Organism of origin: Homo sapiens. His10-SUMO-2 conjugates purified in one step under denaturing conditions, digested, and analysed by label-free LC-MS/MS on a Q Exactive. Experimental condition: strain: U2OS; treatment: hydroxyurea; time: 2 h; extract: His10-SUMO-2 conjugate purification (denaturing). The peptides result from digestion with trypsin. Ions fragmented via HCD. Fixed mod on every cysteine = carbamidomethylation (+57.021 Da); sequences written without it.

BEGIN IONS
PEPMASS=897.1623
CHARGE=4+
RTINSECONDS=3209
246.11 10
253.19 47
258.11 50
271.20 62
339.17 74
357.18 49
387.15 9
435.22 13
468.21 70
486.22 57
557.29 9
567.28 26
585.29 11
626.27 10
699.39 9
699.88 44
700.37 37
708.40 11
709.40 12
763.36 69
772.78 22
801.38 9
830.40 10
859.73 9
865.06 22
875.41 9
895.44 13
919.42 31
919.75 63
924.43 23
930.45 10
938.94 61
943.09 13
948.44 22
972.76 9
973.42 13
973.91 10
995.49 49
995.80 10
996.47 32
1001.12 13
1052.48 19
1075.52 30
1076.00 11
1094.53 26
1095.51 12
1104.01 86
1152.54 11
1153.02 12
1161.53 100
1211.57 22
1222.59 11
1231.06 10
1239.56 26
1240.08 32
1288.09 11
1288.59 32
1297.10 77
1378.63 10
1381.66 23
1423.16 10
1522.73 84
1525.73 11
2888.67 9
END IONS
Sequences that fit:
#1 EVQEVSASYN(+0.98)GVDGCLSSTLEHQVASHHQSSNK (very high, 98%)
PTMs: deamidation on N10
Calculated mass: 3584.6074 Da
Taxon: Homo sapiens
Precursor neutral mass: 3584.620 Da
Fragment matches:
246.11 int(SAS)
258.11 int(QE)
339.17 b3-H2O
357.18 b3
387.15 int(N(+0.98)GVD)
435.22 y4
468.21 b4-H2O
486.22 b4
557.29 a5
567.28 b5-H2O
585.29 b5
801.38 y14^2
830.40 b8
865.06 y24^3
895.44 y16^2
919.42 y25^3
919.75 y25^3 13C
924.43 y8
930.45 y17-NH3^2
938.94 y17^2
948.44 y26^3
995.49 y18^2
1001.12 y28^3
1075.52 y19^2
1094.53 y10
1095.51 y20-NH3^2
1104.01 y20^2
1152.54 y21-H2O^2
1153.02 y21-NH3^2
1161.53 y21^2
1222.59 y11
1231.06 y23-NH3^2
1239.56 y23^2
1288.09 y24-H2O^2
1288.59 y24-NH3^2
1297.10 y24^2
1378.63 y25^2